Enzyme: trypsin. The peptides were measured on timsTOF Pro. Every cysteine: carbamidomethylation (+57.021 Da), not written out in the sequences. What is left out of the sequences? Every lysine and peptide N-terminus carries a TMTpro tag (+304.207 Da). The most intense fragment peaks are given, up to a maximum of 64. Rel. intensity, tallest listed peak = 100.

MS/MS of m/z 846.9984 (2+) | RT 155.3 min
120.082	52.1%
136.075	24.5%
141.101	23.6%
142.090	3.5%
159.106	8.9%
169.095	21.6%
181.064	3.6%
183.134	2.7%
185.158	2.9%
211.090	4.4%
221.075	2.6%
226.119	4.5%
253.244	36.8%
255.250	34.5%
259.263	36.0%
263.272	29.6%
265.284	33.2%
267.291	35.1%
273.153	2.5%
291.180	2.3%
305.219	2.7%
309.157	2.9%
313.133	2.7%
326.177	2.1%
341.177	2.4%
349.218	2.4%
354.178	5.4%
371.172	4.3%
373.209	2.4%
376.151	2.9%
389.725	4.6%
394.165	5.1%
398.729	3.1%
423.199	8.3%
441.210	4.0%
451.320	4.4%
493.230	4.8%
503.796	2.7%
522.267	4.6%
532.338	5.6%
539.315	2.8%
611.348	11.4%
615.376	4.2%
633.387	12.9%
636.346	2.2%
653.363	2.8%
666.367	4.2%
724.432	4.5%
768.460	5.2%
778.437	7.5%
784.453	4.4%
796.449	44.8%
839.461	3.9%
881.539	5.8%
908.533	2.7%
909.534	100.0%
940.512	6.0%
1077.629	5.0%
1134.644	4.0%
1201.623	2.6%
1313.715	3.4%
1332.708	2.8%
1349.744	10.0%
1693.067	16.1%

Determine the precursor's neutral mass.
Neutral mass: 1691.982 Da; formula: (m/z − 1.00728) × 2.

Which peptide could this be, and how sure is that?
- NITYLPAGQSVLL | 99%

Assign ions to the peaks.
ion	m/z
imm(Y)	136.075
internal PAG	226.119
internal PAGQ	354.178
internal PAGQS	441.210
b2	532.338
b3-H2O	615.376
b3	633.387
a4	768.460
b4-H2O	778.437
y8	784.453
b4	796.449
a5	881.539
b5	909.534
b7	1077.629
b8	1134.644
b10-NH3	1332.708
b10	1349.744

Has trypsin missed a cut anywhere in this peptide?
There are none.